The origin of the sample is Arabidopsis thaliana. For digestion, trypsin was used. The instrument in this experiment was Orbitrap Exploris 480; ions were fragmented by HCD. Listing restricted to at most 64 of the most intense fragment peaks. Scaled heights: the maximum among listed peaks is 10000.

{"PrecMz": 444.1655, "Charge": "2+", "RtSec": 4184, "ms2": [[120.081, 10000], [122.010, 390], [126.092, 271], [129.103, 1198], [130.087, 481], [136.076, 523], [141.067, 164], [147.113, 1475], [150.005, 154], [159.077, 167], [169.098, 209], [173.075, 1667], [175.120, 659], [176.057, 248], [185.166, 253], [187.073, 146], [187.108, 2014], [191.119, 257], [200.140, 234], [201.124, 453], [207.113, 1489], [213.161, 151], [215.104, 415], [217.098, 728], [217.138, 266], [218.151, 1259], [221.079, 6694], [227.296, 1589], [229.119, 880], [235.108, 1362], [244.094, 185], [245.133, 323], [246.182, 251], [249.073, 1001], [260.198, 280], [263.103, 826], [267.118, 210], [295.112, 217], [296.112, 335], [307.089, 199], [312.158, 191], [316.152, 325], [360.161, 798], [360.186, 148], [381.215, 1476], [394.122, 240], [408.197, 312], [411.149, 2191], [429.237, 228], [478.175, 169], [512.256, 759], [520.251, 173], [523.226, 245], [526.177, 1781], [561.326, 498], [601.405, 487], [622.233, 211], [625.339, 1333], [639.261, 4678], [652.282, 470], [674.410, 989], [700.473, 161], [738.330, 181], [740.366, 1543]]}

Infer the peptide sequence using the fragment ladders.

Precursor record: m/z 444.1655 | charge 2+ | neutral mass 886.316 Da.

In the y series, reading runs from the C-terminus and begins at water plus a proton (19.018):
y1 175.120: +156.102 = R
y3 411.149: +236.029 = a mass that would fit C(+45.99) + S
y4 526.177: +115.028 = D
y5 639.261: +113.084 = L/I
y6 738.330: +99.069 = V
Intact peptide (MH+) less the final y ion: 148.99 = C(+45.99)

What the steps support is C(+45.99)VLD[236.029]R; they leave the rest open. Each L may be isoleucine.

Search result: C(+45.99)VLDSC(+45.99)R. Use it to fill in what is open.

236.029 = SC(+45.99) (calculated 236.029)
Calculated mass 886.317 Da; observed 886.316 Da.

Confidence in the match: almost certain
Fragment ions: 175.120 [y1], 411.149 [y3], 526.177 [y4], 639.261 [y5], 738.330 [y6], 249.073 [b2], 307.089 [y2-NH3], 394.122 [y3-NH3], 622.233 [y5-NH3], 122.010 [a1], 221.079 [a2], 316.152 [internal-LDS]